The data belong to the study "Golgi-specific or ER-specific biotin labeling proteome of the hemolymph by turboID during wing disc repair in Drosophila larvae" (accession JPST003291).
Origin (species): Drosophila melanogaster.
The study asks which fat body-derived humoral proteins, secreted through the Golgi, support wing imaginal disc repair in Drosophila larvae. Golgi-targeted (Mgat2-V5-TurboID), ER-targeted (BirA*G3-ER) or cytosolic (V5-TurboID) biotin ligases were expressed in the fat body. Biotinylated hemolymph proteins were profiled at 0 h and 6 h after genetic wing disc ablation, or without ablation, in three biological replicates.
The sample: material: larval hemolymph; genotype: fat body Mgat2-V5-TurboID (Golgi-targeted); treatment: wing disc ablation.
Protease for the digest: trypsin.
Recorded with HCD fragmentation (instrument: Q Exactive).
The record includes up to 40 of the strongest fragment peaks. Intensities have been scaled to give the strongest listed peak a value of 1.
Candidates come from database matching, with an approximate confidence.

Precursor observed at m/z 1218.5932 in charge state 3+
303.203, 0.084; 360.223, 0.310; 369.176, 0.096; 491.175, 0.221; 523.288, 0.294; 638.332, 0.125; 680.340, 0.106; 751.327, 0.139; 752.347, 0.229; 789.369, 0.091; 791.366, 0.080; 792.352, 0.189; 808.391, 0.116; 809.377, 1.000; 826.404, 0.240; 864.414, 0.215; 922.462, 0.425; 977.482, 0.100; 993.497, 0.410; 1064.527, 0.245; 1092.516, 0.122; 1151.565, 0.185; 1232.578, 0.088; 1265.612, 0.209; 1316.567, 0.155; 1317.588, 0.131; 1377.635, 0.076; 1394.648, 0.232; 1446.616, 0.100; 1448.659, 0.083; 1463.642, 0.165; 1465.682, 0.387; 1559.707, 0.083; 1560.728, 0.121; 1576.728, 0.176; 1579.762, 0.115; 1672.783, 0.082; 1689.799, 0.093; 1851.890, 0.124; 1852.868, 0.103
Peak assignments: 303.203 y3+ +VGK, 360.223 y4+ +G, 523.288 y5+ +Y, 752.347 y7+ +ND, 809.377 y8+ +G, 922.462 y9+ +L, 993.497 y10+ +A, 1064.527 y11+ +A, 1151.565 y12+ +S, 1265.612 y13+ +N, 1394.648 y14+ +E, 1465.682 y15+ +A, 1851.890 y19+, 826.404 b9+, 1316.567 b13+, 1463.642 b14+ +F, 1576.728 b15+ +L, 1689.799 b16+ +L, 791.366 y8-H2O+, 792.352 y8-NH3+, 1377.635 y14-NH3+, 1448.659 y15-NH3+, 680.340 b8-NH3+, 808.391 b9-H2O+, 1446.616 b14-NH3+, 1559.707 b15-NH3+, 1672.783 b16-NH3+, 491.175 PYDD internal, 751.327 PYDDFL internal
Ranked matches:
1. GLLGNGNAEPYDDFLLIDGTLAENSAALGNDYGVGK	0.99
Modified residues: none
Chemical formula: C160H245N41O57
Monoisotopic mass: 3652.7533 Da
Bonds covered: 18 of 35
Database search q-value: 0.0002
Taxon: Drosophila melanogaster